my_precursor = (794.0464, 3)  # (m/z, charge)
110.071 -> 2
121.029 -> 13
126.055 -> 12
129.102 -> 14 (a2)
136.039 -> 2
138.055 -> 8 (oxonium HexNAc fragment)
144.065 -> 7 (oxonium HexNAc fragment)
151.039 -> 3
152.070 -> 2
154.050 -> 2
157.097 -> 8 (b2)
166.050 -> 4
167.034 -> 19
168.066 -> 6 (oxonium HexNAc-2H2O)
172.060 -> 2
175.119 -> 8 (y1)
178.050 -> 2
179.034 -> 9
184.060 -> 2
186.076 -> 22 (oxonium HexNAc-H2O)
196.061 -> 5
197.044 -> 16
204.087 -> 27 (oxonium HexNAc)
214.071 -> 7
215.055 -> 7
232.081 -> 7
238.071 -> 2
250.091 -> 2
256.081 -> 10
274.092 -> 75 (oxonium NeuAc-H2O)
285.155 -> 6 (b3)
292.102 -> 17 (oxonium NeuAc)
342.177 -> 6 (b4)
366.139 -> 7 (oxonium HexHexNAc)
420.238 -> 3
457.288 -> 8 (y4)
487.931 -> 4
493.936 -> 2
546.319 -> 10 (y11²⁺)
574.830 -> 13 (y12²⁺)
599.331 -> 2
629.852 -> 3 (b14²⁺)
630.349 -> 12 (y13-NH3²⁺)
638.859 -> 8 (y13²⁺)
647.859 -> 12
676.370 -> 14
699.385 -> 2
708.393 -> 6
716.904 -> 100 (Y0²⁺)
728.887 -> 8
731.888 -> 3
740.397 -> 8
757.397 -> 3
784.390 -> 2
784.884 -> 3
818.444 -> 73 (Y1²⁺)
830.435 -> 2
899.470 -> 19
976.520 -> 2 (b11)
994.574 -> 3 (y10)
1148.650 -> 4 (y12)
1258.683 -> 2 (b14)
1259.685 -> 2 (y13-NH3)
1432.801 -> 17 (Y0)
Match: GVQGPPGPT[Glycan:O-HexNAc1Hex1NeuAc2]GKPGKR
Match confidence: 90%
Close rivals: n/a
PTMs: O-linked sugar of composition HexNAc1Hex1NeuAc2 on T9
Elemental formula: C98H162N24O44
Calculated monoisotopic mass: 2379.1177 Da
Mass error: -0.1 ppm
Share of listed intensity explained: 68%
Bond coverage: 6 of 14
Protein: Collagen alpha-1(XI) chain (COL11A1, P12107)
Protein positions: 565-579
Organism: Homo sapiens
Observed mass: 2379.117 Da

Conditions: Species of origin: Homo sapiens. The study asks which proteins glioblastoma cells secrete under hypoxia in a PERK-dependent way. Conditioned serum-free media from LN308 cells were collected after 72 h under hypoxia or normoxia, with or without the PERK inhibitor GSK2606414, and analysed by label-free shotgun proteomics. Experimental condition: strain: LN308 glioblastoma cell line; material: conditioned medium (secretome); medium: serum-free DMEM; extract: ethanol-precipitated proteins, tryptic digest. Cleaved with trypsin. Acquired on Q Exactive with HCD.